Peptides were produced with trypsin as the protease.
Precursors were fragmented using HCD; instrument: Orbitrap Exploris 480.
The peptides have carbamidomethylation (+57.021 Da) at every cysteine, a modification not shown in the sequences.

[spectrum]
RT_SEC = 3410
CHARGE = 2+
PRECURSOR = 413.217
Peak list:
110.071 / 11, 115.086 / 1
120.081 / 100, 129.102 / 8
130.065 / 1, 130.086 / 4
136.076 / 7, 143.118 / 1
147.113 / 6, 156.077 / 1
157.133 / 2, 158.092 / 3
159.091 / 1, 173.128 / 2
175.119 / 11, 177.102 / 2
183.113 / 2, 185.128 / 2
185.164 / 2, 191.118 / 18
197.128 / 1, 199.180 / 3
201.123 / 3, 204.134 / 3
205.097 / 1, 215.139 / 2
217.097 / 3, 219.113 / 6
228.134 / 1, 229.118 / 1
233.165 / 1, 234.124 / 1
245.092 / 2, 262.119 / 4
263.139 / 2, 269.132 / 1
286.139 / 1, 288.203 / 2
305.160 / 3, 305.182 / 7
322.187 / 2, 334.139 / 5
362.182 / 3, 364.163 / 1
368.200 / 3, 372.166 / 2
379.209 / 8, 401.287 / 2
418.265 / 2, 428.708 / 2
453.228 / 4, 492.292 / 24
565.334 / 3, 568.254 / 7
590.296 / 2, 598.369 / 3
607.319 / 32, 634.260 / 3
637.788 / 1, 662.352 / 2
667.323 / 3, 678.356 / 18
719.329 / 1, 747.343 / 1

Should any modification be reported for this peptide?
No reportable modification.

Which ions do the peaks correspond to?
175.119 = y1, 322.187 = y2, 379.209 = y3, 492.292 = y4, 607.319 = y5, 678.356 = y6, 219.113 = b2, 334.139 = b3, 158.092 = y1-NH3, 305.160 = y2-NH3, 362.182 = y3-NH3, 590.296 = y5-NH3, 191.118 = a2, 177.102 = int. GF-CO, 201.123 = int. DL-CO, 205.097 = int. GF, 229.118 = int. DL, 286.139 = int. DLG, 120.081 = imm. F

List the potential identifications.
FADLGFR
Reliability: 99%

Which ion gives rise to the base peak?
It is imm. F at m/z 120.081: the immonium ion of phenylalanine.

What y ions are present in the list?
y1, y2, y3, y4, y5 and y6.

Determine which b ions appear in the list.
b2 and b3.

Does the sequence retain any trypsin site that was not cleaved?
Count: 0.